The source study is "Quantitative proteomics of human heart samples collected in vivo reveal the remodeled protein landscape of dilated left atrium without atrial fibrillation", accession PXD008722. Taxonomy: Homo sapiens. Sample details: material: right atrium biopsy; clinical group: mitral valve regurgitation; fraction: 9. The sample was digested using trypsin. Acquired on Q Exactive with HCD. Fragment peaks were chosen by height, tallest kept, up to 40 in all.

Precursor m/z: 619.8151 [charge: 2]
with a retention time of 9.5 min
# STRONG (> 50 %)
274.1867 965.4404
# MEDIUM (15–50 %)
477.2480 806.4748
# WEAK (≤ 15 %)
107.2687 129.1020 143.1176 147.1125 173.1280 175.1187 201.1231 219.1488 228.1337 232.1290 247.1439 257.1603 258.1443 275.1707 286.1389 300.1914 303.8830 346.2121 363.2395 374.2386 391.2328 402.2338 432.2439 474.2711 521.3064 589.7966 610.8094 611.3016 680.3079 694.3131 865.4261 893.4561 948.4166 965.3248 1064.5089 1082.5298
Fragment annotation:
mz,ion
175.1187,y1 +R
274.1867,y2 +V
477.2480,y8++
286.1389,b3 +GLD
694.3131,b7
965.4404,b9 +RD
1064.5089,b10 +V
257.1603,y2-NH3
865.4261,y7-NH3
948.4166,b9-NH3
143.1176,a2
258.1443,a3
610.8094,parent-H2O++
611.3016,parent-NH3++
Likeliest peptide: GLDAAHERDVR (90%)
Mods: none
Chemical formula: C50H83N19O18
Precursor mass error: -0.6 ppm
Share of listed intensity explained: 63%
Cleavages seen: 4 of 10
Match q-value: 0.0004
From protein: Synemin (SYNM, O15061)
Precursor neutral mass: 1237.616 Da
Order not fixed by the main ion series: G1-D3, A4-E7, R8-D9